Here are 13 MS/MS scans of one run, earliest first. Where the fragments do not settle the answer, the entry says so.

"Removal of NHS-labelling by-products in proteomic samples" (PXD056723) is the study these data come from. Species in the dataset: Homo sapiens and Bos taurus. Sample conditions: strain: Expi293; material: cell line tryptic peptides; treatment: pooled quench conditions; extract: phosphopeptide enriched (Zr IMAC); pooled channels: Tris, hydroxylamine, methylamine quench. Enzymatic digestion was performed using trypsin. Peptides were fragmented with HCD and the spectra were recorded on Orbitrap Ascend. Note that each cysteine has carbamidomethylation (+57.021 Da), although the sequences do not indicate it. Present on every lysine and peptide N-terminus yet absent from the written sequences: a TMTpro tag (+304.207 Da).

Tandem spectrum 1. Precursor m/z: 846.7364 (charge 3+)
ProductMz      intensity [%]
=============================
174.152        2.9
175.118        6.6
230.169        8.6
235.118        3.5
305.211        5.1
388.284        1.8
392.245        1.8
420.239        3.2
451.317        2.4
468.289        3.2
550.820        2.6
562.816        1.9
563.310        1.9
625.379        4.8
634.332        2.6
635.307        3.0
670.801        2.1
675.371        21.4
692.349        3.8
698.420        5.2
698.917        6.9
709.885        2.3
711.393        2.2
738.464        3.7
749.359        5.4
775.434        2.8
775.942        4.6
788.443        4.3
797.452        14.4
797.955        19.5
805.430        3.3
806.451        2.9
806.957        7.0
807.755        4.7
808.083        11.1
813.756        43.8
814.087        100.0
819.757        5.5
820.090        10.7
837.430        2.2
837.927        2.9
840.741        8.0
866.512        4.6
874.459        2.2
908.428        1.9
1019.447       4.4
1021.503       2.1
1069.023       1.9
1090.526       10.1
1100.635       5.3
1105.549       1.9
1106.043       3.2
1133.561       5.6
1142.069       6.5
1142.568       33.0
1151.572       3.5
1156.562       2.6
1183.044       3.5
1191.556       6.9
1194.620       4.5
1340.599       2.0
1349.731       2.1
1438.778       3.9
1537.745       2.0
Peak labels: y1 = 451.317, y3 = 625.379, y4 = 738.464, y7 = 1100.635, y7^2+ = 550.820, y10^2+ = 711.393, b1 = 420.239, b3 = 634.332, b4 = 749.359, b8-H3PO4 = 1019.447, b11-H3PO4 = 1340.599, b11-H3PO4^2+ = 670.801, b15-H3PO4^2+ = 908.428, a1 = 392.245, precursor-H2O^3+ = 840.741, tag ion = 305.211
Possible sequences: {"DVDDGSGS(ph)PHSPHQLSSK": "70%", "DVDDGS(ph)GSPHSPHQLSSK": "25%"}
The fragments leave the site open.

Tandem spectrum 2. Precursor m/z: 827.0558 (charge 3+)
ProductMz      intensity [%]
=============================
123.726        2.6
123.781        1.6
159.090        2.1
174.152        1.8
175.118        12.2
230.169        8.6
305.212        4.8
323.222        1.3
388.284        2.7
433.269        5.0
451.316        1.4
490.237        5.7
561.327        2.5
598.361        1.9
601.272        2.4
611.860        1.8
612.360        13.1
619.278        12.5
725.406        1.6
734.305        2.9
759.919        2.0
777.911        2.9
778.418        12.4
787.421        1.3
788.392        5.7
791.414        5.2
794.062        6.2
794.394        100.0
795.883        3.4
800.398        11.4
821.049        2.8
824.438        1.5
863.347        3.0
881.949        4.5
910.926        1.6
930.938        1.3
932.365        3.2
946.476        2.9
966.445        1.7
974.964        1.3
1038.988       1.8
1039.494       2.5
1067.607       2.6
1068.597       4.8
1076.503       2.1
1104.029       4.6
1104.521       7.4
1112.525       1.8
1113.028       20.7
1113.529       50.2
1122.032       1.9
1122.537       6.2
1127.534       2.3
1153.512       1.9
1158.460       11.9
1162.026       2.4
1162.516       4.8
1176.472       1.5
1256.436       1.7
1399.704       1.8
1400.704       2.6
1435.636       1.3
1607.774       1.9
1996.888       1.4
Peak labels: y1 = 175.118, y3 = 490.237, y4 = 619.278, y5 = 734.305, y6 = 863.347, y9 = 1256.436, b1 = 433.269, b2 = 561.327, b4 = 791.414, b5^2+ = 612.360, b7^2+ = 725.406, b10^2+ = 930.938, y4-H2O = 601.272, y7-H3PO4 = 932.365, y9-H3PO4 = 1158.460, y10-H3PO4^2+ = 795.883, y12-H3PO4^2+ = 910.926, y13-H3PO4^2+ = 974.964, b8-H3PO4^2+ = 759.919, b8-NH3^2+ = 800.398, b9-H3PO4^2+ = 824.438, b10-H3PO4^2+ = 881.949, b11-H3PO4^2+ = 946.476, b13-H3PO4^2+ = 1104.029, precursor-H3PO4^3+ = 794.394, precursor-H2O^3+ = 821.049, Imm-W = 159.090, tag ion = 305.212
Possible sequences: {"QQTEKPES(ph)EDEWER": "99%"}

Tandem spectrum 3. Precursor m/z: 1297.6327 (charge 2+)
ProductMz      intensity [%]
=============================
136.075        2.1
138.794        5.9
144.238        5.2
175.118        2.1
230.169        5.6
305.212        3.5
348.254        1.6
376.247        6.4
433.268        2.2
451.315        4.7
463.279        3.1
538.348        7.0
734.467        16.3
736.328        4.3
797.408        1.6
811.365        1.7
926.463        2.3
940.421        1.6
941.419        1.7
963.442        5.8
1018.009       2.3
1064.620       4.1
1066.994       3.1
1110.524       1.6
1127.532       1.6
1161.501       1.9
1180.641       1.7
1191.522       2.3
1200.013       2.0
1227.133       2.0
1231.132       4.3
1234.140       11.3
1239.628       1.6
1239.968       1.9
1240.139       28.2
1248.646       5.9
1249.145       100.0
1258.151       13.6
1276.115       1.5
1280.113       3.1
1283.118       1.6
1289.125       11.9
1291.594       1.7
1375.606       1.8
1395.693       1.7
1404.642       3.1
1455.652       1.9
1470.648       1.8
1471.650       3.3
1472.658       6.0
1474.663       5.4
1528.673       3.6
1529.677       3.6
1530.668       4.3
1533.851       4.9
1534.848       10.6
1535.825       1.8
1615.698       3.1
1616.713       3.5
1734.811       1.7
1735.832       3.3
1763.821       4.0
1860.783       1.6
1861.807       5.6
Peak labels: y1 = 451.315, y2 = 538.348, y4 = 734.467, y8 = 1064.620, y12 = 1533.851, b1 = 376.247, b2 = 463.279, b11 = 1530.668, b15 = 1860.783, b7-H3PO4 = 963.442, a1 = 348.254, precursor-H3PO4^2+ = 1248.646, precursor-NH3^2+ = 1289.125, tag ion = 305.212
Possible sequences: {"ASPSCSS(ph)PTRDSSGVPVSK": "50%", "ASPS(ph)CSSPTRDSSGVPVSK": "20%", "ASPSCS(ph)SPTRDSSGVPVSK": "15%", "another sequence or form": "15%"}
The fragments leave the site open.

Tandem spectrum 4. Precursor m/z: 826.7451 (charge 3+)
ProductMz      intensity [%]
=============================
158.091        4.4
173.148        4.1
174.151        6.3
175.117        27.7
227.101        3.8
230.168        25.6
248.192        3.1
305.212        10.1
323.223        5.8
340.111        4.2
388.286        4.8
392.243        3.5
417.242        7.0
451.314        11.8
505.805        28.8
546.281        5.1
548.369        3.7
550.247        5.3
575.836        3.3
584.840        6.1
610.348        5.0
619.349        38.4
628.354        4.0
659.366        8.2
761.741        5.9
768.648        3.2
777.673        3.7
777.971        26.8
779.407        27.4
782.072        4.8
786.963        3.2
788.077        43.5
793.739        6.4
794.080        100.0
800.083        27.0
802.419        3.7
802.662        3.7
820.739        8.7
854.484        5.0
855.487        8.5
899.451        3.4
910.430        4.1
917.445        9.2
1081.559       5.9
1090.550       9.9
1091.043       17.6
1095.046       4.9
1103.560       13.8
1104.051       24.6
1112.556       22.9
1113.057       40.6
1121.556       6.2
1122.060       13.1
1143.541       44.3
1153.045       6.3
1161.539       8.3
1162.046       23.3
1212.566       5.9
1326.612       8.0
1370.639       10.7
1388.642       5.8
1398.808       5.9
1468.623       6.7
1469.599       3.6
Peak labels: y1 = 175.117, y3 = 417.242, y4 = 546.281, y5 = 659.366, y7 = 917.445, y9 = 1143.541, b1 = 392.243, b4^2+ = 505.805, b6^2+ = 584.840, b11^2+ = 910.430, y1-NH3 = 158.091, y10-H3PO4 = 1212.566, y12-H3PO4 = 1370.639, b6-H2O^2+ = 575.836, b7-H3PO4^2+ = 619.349, b15-H3PO4^2+ = 1103.560, precursor-H3PO4^3+ = 794.080, precursor-H2O^3+ = 820.739, int(PE) = 227.101, tag ion = 305.212
Possible sequences: {"SAKDGTS(ph)PEEEIEIER": "98%"}

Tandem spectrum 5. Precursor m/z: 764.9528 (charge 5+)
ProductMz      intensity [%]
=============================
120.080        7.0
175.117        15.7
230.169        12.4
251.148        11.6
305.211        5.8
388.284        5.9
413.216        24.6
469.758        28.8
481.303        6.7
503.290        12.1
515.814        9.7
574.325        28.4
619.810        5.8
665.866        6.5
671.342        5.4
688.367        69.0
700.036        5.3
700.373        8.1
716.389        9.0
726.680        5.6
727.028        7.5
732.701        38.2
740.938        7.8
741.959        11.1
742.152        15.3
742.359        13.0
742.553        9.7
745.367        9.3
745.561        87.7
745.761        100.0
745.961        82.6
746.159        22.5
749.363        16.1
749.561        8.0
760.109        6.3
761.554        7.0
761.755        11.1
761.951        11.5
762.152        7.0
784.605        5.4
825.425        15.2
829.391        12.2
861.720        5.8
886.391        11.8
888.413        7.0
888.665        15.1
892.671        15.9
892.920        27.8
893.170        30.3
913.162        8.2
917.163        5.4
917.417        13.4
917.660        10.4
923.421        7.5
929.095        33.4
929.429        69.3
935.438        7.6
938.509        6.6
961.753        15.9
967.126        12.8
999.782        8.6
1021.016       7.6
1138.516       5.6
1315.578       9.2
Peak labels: y1 = 175.117, y4 = 503.290, y5 = 574.325, y6 = 688.367, y7 = 825.425, y7^2+ = 413.216, y8 = 938.509, y8^2+ = 469.758, y12^2+ = 619.810, b3^2+ = 481.303, b16^3+ = 861.720, b20^3+ = 961.753, y6-NH3 = 671.342, b4-H3PO4^2+ = 515.814, b7-H3PO4^2+ = 665.866, b8-H2O^2+ = 749.363, precursor-H3PO4^5+ = 745.367, precursor-NH3^5+ = 761.554, Imm-F = 120.080, tag ion = 305.211, precursor-NH3^5+ 13C = 761.755, precursor-NH3^5+ 13C2 = 761.951, precursor-NH3^5+ 13C3 = 762.152
Possible sequences: {"KSHS(ph)ANDSEEFFREDDGGADLHNATNLR": "65%", "KS(ph)HSANDSEEFFREDDGGADLHNATNLR": "20%"}
The fragments leave the site open.

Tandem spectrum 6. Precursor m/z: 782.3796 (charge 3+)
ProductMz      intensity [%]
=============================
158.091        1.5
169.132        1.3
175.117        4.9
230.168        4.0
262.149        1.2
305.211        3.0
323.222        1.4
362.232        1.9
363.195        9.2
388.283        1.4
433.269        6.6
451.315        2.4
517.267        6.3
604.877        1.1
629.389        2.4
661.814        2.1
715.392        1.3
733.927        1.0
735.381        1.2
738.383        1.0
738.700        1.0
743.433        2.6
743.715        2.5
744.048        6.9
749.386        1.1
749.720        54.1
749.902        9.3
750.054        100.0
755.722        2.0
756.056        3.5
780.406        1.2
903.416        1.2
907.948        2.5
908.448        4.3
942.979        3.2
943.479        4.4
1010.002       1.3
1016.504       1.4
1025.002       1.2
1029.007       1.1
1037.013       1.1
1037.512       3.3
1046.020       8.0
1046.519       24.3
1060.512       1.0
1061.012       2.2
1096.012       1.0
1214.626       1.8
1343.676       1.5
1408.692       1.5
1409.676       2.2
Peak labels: y1 = 175.117, y2 = 262.149, y3 = 363.195, y9^2+ = 517.267, y12^2+ = 661.814, b1 = 362.232, b2 = 433.269, b4 = 629.389, b5 = 743.433, y1-NH3 = 158.091, y8-NH3 = 903.416, y9-NH3 = 1016.504, y17-H3PO4^2+ = 907.948, b10-H3PO4 = 1214.626, b16-H3PO4^2+ = 942.979, b18-H3PO4^2+ = 1037.013, precursor-H3PO4^3+ = 749.720, tag ion = 305.211, precursor-H3PO4^3+ 13C = 750.054, y17-H3PO4^2+ 13C = 908.448, b16-H3PO4^2+ 13C = 943.479
Possible sequences: {"GAPVNIS(ph)SSDLTGRQDTSR": "90%", "GAPVNISS(ph)SDLTGRQDTSR": "5%"}
The fragments leave the site open.

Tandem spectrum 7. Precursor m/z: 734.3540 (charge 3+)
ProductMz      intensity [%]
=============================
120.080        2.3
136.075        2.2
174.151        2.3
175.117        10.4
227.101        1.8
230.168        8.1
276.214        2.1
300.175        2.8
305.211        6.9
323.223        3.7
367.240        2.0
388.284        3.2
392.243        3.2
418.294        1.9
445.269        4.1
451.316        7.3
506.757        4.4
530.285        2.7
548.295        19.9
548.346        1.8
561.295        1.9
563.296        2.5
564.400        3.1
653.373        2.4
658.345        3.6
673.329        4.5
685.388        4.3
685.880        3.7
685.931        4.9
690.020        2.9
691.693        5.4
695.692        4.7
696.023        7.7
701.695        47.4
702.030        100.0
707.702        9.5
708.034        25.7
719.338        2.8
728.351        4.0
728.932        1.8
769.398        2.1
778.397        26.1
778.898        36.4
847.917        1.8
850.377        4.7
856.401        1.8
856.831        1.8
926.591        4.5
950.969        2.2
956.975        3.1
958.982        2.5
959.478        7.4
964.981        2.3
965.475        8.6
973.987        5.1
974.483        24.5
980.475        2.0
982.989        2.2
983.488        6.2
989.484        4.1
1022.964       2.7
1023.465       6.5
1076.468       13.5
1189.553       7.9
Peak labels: y1 = 175.117, y7 = 719.338, y8 = 850.377, y10 = 1076.468, y11 = 1189.553, y12^2+ = 673.329, y14^2+ = 778.397, b1 = 392.243, b5 = 856.401, b6^2+ = 506.757, b7^2+ = 563.296, y14-H2O^2+ = 769.398, b3-H3PO4 = 548.295, b16-H3PO4^2+ = 964.981, precursor-H3PO4^3+ = 701.695, precursor-H2O^3+ = 728.351, int(PIR) = 367.240, tag ion = 305.211, precursor-H3PO4^3+ 13C = 702.030, y14^2+ 13C = 778.898
Possible sequences: {"SSS(ph)PIRLPEMSGGQTNR": "85%", "SS(ph)SPIRLPEMSGGQTNR": "10%"}
The fragments leave the site open.

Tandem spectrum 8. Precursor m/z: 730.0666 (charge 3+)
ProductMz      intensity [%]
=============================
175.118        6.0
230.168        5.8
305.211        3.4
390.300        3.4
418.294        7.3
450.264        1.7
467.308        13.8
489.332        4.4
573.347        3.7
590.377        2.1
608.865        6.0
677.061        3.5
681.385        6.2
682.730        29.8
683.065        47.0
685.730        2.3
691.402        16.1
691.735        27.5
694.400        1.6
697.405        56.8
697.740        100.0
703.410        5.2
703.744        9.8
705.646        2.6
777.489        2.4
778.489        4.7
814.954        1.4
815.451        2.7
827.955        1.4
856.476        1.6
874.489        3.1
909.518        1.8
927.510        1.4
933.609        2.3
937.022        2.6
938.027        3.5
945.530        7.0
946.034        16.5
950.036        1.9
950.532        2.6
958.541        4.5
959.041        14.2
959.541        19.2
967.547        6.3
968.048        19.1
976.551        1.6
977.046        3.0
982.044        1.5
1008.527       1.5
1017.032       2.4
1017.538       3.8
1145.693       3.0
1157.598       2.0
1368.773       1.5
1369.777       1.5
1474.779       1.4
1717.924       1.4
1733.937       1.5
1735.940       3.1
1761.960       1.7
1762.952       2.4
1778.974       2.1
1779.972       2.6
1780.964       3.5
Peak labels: y1 = 175.118, y5 = 933.609, y5^2+ = 467.308, y7 = 1145.693, y7^2+ = 573.347, y8^2+ = 608.865, b1 = 418.294, b2 = 489.332, b3 = 590.377, b6-H3PO4 = 874.489, b7-H3PO4 = 945.530, b9-H3PO4 = 1157.598, b13-H3PO4^2+ = 958.541, a1 = 390.300, precursor-H3PO4^3+ = 697.405, tag ion = 305.211, precursor-H3PO4^3+ 13C = 697.740
Possible sequences: {"LATNTS(ph)APDLKNVR": "70%", "LATNT(ph)SAPDLKNVR": "25%"}
The fragments leave the site open.

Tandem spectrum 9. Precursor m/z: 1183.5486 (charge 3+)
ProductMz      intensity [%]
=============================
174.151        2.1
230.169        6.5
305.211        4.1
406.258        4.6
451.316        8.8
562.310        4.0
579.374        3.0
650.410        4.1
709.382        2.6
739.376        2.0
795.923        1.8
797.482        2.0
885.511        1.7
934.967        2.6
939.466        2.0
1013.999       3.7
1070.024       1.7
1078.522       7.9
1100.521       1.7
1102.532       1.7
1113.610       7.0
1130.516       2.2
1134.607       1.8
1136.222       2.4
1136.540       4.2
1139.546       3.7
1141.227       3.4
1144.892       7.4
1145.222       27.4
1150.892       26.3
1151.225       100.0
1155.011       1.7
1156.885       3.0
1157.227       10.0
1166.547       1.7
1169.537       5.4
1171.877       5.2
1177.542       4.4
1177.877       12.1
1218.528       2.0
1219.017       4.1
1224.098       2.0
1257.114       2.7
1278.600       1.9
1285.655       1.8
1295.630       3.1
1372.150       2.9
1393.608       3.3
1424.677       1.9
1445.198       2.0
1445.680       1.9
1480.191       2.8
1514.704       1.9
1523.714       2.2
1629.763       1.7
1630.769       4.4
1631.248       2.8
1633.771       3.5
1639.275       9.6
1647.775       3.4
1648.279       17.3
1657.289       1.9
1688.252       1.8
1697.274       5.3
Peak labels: y1 = 451.316, y2 = 579.374, y3 = 650.410, y4 = 797.482, y7 = 1113.610, y9 = 1285.655, y14^2+ = 934.967, y16^2+ = 1013.999, y17^2+ = 1078.522, b1 = 406.258, b9 = 1393.608, b19^2+ = 1218.528, b3-H3PO4 = 562.310, b4-H3PO4 = 709.382, b6-H3PO4 = 939.466, b9-H3PO4 = 1295.630, b10-H3PO4 = 1424.677, b19-H3PO4^2+ = 1169.537, precursor-H3PO4^3+ = 1150.892, precursor-H2O^3+ = 1177.542, precursor-NH3^3+ = 1177.877, tag ion = 305.211, precursor-H3PO4^3+ 13C = 1151.225
Possible sequences: {"TSS(ph)FTEQLDEGTPNRESGDTQSFAQK": "60%", "TS(ph)SFTEQLDEGTPNRESGDTQSFAQK": "30%", "TSSFT(ph)EQLDEGTPNRESGDTQSFAQK": "5%"}
The fragments leave the site open.

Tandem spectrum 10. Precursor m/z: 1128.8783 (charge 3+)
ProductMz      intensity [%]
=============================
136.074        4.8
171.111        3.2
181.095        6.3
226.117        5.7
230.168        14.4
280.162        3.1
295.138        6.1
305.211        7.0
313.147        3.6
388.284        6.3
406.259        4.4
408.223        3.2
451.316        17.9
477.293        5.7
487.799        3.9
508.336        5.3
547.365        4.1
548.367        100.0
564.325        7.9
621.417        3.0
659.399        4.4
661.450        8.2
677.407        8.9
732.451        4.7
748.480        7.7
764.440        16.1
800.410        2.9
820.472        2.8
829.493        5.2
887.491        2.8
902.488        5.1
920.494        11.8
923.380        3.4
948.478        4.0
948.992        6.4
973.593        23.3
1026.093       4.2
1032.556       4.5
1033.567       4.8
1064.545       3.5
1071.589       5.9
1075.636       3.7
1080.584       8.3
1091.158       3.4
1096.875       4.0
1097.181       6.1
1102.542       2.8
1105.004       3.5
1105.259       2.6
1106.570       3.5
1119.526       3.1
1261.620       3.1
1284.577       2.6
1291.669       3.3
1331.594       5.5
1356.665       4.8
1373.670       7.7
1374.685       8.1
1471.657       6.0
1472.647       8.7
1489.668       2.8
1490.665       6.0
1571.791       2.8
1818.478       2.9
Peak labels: y1 = 451.316, y2 = 548.367, y3 = 661.450, y4 = 748.480, y6 = 973.593, y15^2+ = 948.478, b1 = 406.259, b2 = 477.293, b3 = 564.325, b4 = 677.407, b5 = 764.440, b10 = 1331.594, b12 = 1489.668, b4-H2O = 659.399, b7-H3PO4 = 920.494, b12-H2O = 1471.657, int(PQ) = 226.117, int(PQS-H2O) = 295.138, int(PQS) = 313.147, Imm-Y = 136.074, tag ion = 305.211
Possible sequences: {"TASISSS(ph)PSEGTPTVGSYGCTPQSLPK": "65%", "TASISS(ph)SPSEGTPTVGSYGCTPQSLPK": "30%"}
The fragments leave the site open.

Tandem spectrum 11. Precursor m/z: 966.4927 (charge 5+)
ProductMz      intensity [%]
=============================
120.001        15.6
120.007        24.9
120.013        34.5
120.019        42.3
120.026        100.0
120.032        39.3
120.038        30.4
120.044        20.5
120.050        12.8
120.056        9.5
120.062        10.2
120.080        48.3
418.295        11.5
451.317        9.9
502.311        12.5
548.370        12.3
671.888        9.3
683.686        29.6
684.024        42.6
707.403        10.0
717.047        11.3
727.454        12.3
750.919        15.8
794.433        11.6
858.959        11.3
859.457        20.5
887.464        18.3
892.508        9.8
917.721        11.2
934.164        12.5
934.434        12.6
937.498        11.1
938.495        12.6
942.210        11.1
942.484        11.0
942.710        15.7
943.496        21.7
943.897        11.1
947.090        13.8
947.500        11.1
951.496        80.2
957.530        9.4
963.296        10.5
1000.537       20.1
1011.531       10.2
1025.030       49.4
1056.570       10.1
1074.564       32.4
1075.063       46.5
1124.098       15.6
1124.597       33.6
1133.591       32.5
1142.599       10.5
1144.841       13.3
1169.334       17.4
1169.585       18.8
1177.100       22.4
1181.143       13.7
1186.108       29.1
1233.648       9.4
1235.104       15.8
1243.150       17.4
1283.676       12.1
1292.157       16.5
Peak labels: y11^2+ = 892.508, y13^2+ = 1000.537, y17^2+ = 1235.104, b1 = 418.295, b7^2+ = 502.311, b10^2+ = 671.888, b11^2+ = 707.403, b12^2+ = 750.919, b13^2+ = 794.433, b14^2+ = 858.959, b15^2+ = 887.464, b16^2+ = 951.496, b17^2+ = 1025.030, b18^2+ = 1074.564, b19^2+ = 1124.098, y16-H3PO4^2+ = 1142.599, y17-H3PO4^2+ = 1186.108, b16-H2O^2+ = 942.484, Imm-F = 120.080, b14^2+ 13C = 859.457, b18^2+ 13C = 1075.063, b19^2+ 13C = 1124.597
Possible sequences: {"LIAASSRPNQASSEGQFVVLSSS(ph)QSEESDLGEGGKKR": "30%", "LIAASSRPNQASSEGQFVVLSS(ph)SQSEESDLGEGGKKR": "30%", "LIAASSRPNQASSEGQFVVLSSSQS(ph)EESDLGEGGKKR": "15%", "LIAASSRPNQASSEGQFVVLSSSQSEES(ph)DLGEGGKKR": "5%", "another sequence or form": "20%"}
The fragments leave the site open.

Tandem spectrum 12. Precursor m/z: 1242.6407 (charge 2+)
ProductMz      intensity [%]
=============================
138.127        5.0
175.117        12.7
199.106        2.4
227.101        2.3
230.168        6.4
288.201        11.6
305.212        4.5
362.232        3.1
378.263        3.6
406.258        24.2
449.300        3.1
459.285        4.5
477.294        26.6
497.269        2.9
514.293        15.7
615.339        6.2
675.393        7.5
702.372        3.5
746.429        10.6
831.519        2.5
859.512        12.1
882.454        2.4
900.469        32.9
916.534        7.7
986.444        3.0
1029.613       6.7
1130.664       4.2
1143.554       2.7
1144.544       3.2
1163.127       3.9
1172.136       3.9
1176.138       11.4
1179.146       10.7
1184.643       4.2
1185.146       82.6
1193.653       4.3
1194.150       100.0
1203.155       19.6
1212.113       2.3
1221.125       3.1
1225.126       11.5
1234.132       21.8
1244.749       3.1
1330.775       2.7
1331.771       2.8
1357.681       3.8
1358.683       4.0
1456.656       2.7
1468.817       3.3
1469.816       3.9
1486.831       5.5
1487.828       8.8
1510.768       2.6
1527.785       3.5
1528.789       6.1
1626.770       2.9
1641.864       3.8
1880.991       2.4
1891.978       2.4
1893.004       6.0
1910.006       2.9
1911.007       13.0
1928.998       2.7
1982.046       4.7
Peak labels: y1 = 175.117, y2 = 288.201, y4 = 514.293, y5 = 615.339, y6 = 702.372, y8 = 900.469, b1 = 406.258, b2 = 477.294, b4 = 675.393, b5 = 746.429, b6 = 859.512, b7 = 916.534, b8 = 1029.613, b9 = 1130.664, b11 = 1330.775, y4-NH3 = 497.269, y8-H2O = 882.454, y11-H3PO4 = 1143.554, y13-H3PO4 = 1357.681, y15-H3PO4 = 1527.785, y19-H3PO4 = 1910.006, b2-H2O = 459.285, b13-H3PO4 = 1486.831, a1 = 378.263, a2 = 449.300, a6 = 831.519, precursor-H3PO4^2+ = 1193.653, precursor-NH3^2+ = 1234.132, int(PT) = 199.106, int(PE) = 227.101, tag ion = 305.212, b11 13C = 1331.771, y13-H3PO4 13C = 1358.683, b13-H3PO4 13C = 1487.828, y15-H3PO4 13C = 1528.789
Possible sequences: {"TAPTALGITLSSS(ph)PTSTPELR": "90%", "TAPTALGITLSS(ph)SPTSTPELR": "5%"}
The fragments leave the site open.

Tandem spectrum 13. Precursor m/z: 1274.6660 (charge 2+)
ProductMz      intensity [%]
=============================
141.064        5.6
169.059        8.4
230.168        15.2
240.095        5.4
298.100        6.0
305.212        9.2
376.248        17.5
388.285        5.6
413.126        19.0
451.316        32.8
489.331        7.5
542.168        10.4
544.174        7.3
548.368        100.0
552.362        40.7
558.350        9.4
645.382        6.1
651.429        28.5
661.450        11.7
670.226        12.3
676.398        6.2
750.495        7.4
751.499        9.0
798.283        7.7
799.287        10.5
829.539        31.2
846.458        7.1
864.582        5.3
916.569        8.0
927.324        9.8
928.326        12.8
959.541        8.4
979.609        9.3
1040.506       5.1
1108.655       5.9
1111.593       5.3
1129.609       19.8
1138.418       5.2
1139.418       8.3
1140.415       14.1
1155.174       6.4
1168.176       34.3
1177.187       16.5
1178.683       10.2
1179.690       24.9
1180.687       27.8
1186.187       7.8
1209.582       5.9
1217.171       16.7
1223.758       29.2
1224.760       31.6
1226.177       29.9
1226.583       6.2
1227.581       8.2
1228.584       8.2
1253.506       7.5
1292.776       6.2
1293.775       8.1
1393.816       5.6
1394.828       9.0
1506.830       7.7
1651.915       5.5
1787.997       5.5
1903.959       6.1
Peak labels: y1 = 451.316, y2 = 548.368, y3 = 661.450, y5 = 829.539, y6 = 916.569, y9 = 1223.758, b1 = 376.248, b2 = 489.331, y10-H3PO4 = 1292.776, y11-H3PO4 = 1393.816, b3-H2O = 558.350, b4-H2O = 645.382, b7-H3PO4 = 846.458, b8-H3PO4 = 959.541, b10-H3PO4 = 1227.581, tag ion = 305.212, y9 13C = 1224.760, b10-H3PO4 13C = 1228.584, y10-H3PO4 13C = 1293.775, y11-H3PO4 13C = 1394.828
Possible sequences: {"ALSSGGS(ph)ITS(ph)PPLSPALPK": "75%", "ALS(ph)SGGSITS(ph)PPLSPALPK": "15%", "ALSS(ph)GGSITS(ph)PPLSPALPK": "5%"}
The fragments leave the site open.